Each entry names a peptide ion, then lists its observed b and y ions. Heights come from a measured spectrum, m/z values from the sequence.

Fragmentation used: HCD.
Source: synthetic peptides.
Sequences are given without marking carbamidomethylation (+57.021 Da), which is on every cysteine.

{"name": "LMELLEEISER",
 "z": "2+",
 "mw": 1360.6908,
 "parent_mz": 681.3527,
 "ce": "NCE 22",
 "mz": [175.119, 245.132, 304.162, 374.174, 391.194, 438.227, 487.258, 494.769, 504.278, 559.290, 600.343, 624.811, 633.320, 729.385, 762.363, 858.428, 875.447, 971.512, 988.531, 1058.544, 1117.573, 1248.614],
 "intensity": [8, 55, 12, 60, 39, 3, 49, 2, 22, 19, 31, 13, 40, 14, 100, 15, 76, 11, 42, 4, 72, 6],
 "ann": ["y(1)", "b(2)", "y(2)", "b(3)", "y(3)", "y(7)^2", "b(4)", "y(8)^2", "y(4)", "y(9)^2", "b(5)", "y(10)^2", "y(5)", "b(6)", "y(6)", "b(7)", "y(7)", "b(8)", "y(8)", "b(9)", "y(9)", "y(10)"]}

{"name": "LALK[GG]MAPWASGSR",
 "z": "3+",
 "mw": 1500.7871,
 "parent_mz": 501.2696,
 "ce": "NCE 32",
 "mz": [175.119, 185.128, 262.151, 298.213, 319.172, 332.164, 380.690, 406.204, 416.209, 420.244, 477.242, 540.350, 602.798, 659.340, 663.321, 671.391, 694.859, 742.428, 760.374, 831.411, 839.481, 962.451, 1025.560],
 "intensity": [6, 19, 2, 2, 15, 1, 33, 62, 2, 2, 100, 3, 3, 2, 51, 5, 1, 15, 55, 12, 3, 16, 1],
 "ann": ["y(1)", "b(2)", "y(2)", "b(3)", "y(3)", "y(6)^2", "y(7)^2", "y(4)", "y(8)^2", "b(7)^2", "y(5)", "b(4)", "y(10)^2", "y(11)^2", "y(6)", "b(5)", "y(12)^2", "b(6)", "y(7)", "y(8)", "b(7)", "y(9)", "b(8)"]}

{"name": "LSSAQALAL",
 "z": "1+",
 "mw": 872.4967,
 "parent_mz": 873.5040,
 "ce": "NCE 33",
 "mz": [132.102, 201.123, 203.139, 288.155, 359.193, 487.251, 515.319, 558.288, 671.372, 742.409],
 "intensity": [3, 23, 16, 13, 26, 38, 8, 100, 28, 7],
 "ann": ["y(1)", "b(2)", "y(2)", "b(3)", "b(4)", "b(5)", "y(5)", "b(6)", "b(7)", "b(8)"]}

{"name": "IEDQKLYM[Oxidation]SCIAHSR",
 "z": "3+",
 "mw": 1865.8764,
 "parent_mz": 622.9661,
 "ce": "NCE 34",
 "mz": [175.119, 200.109, 235.627, 243.134, 262.151, 292.169, 358.161, 372.185, 399.210, 470.247, 486.219, 570.750, 583.331, 614.314, 627.292, 691.339, 727.398, 743.362, 755.369, 812.882, 830.394, 877.403, 977.429, 1140.492, 1253.577],
 "intensity": [44, 9, 19, 60, 40, 7, 12, 19, 53, 100, 12, 21, 51, 32, 16, 39, 12, 35, 21, 39, 82, 32, 26, 44, 21],
 "ann": ["y(1)", "y(3)^2", "y(4)^2", "b(2)", "y(2)", "y(5)^2", "b(3)", "y(6)^2", "y(3)", "y(4)", "b(4)", "y(9)^2", "y(5)", "b(5)", "y(10)^2", "y(11)^2", "b(6)", "y(6)", "y(12)^2", "y(13)^2", "y(7)", "y(14)^2", "y(8)", "y(9)", "y(10)"]}

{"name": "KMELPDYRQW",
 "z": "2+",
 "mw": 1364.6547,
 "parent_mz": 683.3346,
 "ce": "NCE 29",
 "mz": [205.097, 260.143, 333.156, 389.185, 432.704, 489.257, 502.269, 581.290, 652.320, 714.349, 767.347, 864.400, 977.484, 1033.514, 1106.526, 1237.567],
 "intensity": [2, 10, 1, 13, 4, 5, 26, 4, 61, 13, 5, 100, 23, 1, 34, 26],
 "ann": ["y(1)", "b(2)", "y(2)", "b(3)", "y(6)^2", "y(3)", "b(4)", "b(9)^2", "y(4)", "b(6)", "y(5)", "y(6)", "y(7)", "b(8)", "y(8)", "y(9)"]}

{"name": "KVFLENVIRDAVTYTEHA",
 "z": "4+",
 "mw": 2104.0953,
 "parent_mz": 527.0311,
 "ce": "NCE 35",
 "mz": [227.114, 228.171, 229.106, 309.186, 310.637, 356.156, 361.161, 366.208, 375.239, 457.204, 488.323, 495.952, 550.335, 581.778, 607.848, 617.366, 620.267, 638.320, 643.367, 687.854, 692.901, 721.315, 731.409, 743.425, 744.876, 809.397, 830.477, 1285.726],
 "intensity": [68, 9, 1, 1, 11, 18, 8, 1, 7, 65, 13, 4, 3, 2, 42, 9, 46, 24, 100, 7, 28, 32, 13, 9, 7, 1, 2, 2],
 "ann": ["y(2)", "b(2)", "y(4)^2", "b(5)^2", "y(5)^2", "y(3)", "y(6)^2", "b(6)^2", "b(3)", "y(4)", "b(4)", "b(13)^3", "b(9)^2", "y(10)^2", "b(10)^2", "b(5)", "y(5)", "y(11)^2", "b(11)^2", "y(12)^2", "b(12)^2", "y(6)", "b(6)", "b(13)^2", "y(13)^2", "y(14)^2", "b(7)", "b(11)"]}

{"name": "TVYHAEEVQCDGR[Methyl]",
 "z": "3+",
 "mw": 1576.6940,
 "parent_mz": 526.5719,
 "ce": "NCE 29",
 "mz": [189.135, 201.123, 246.156, 261.110, 325.140, 361.183, 415.688, 465.222, 521.214, 572.283, 649.272, 689.296, 701.325, 748.341, 830.368, 929.436, 1057.495, 1077.463],
 "intensity": [4, 20, 52, 5, 9, 29, 5, 4, 100, 12, 68, 18, 18, 5, 91, 25, 5, 13],
 "ann": ["y(1)", "b(2)", "y(2)", "y(4)^2", "y(5)^2", "y(3)", "b(7)^2", "b(8)^2", "y(4)", "b(5)", "y(5)", "y(11)^2", "b(6)", "y(6)", "b(7)", "b(8)", "b(9)", "y(9)"]}

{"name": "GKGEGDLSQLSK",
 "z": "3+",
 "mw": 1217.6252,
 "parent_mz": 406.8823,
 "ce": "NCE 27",
 "mz": [147.113, 186.124, 234.145, 272.622, 281.663, 338.205, 347.229, 372.188, 372.680, 429.209, 475.287, 544.236, 562.320, 581.309, 657.320, 675.404, 744.352, 872.411],
 "intensity": [20, 16, 37, 4, 6, 3, 39, 12, 4, 6, 28, 88, 100, 2, 13, 11, 3, 3],
 "ann": ["y(1)", "b(2)", "y(2)", "b(6)^2", "y(5)^2", "y(6)^2", "y(3)", "b(4)", "b(8)^2", "b(5)", "y(4)", "b(6)", "y(5)", "y(11)^2", "b(7)", "y(6)", "b(8)", "b(9)"]}